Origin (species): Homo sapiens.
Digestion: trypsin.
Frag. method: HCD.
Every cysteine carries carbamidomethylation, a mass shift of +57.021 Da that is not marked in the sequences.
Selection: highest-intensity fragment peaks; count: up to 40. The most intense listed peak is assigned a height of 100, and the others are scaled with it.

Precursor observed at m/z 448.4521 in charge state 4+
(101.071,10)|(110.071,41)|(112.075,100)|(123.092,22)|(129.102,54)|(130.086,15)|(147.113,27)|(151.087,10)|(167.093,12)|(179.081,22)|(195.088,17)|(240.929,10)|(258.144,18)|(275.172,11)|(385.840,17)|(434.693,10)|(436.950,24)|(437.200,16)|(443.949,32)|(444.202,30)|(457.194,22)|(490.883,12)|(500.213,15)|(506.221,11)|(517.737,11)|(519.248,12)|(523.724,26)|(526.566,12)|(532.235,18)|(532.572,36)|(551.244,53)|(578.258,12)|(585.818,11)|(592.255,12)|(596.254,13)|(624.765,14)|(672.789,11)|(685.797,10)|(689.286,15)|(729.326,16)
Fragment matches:
- 147.11: y1 +K
- 275.17: y2 +Q
- 519.25: y4 +DE
- 672.79: y11 2+
- 729.33: y12 2+ +L
- 532.24: y13 3+ +H
- 551.24: y14 3+ +G
- 506.22: b13 3+
- 129.10: y1-H2O
- 130.09: y1-NH3
- 258.14: y2-NH3
- 179.08: b2-H2O
- 523.72: b9-H2O 2+
- 592.26: b10-H2O 2+
- 112.08: a1
- 443.95: precursor-H2O 4+
- 444.20: precursor-NH3 4+
- 167.09: internal-GH-CO
- 195.09: internal-GH
- 101.07: immonium Q
- 110.07: immonium H
What it could be:
  [Acetyl]-PGHLARDCDHADEQK (0.99)
Mods: acetylation on the N-terminus; Theoretical neutral mass: 1789.7802 Da; Share of listed intensity explained: 65%; Cleavages seen: 7 of 14; Order taken from the database: A5-A11, D12-E13